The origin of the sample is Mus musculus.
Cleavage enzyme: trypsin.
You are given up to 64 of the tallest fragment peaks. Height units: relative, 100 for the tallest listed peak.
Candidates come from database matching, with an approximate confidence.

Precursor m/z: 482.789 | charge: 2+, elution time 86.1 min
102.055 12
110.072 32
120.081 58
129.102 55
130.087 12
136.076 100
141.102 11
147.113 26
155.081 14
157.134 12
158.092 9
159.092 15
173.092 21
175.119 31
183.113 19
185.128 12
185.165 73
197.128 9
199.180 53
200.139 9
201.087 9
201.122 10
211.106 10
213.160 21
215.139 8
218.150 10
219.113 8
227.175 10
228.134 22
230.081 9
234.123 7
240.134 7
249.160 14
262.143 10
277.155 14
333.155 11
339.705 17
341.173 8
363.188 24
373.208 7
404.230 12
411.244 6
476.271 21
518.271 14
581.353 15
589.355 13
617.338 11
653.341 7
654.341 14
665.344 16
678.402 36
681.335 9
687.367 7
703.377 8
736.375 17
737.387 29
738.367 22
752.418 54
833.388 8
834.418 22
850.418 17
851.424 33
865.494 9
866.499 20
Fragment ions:
- 147.113: y1
- 262.143: y2
- 363.188: y3
- 476.271: y4
- 589.355: y5
- 752.418: y6
- 213.160: b2
- 129.102: y1-H2O
- 130.087: y1-NH3
- 185.165: a2
- 136.076: imm. Y
Ranked matches:
1. LVYLLTDK (99%)
Theoretical neutral mass: 963.5641 Da | Share of listed intensity explained: 33% | Backbone bonds with an ion: 6 of 7 | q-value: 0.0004 | Source protein: Probable phospholipid-transporting ATPase IIB (Atp9b, P98195) | Location: 461-468 | Species: Mus musculus | Residues whose order the peaks leave open: L1-V2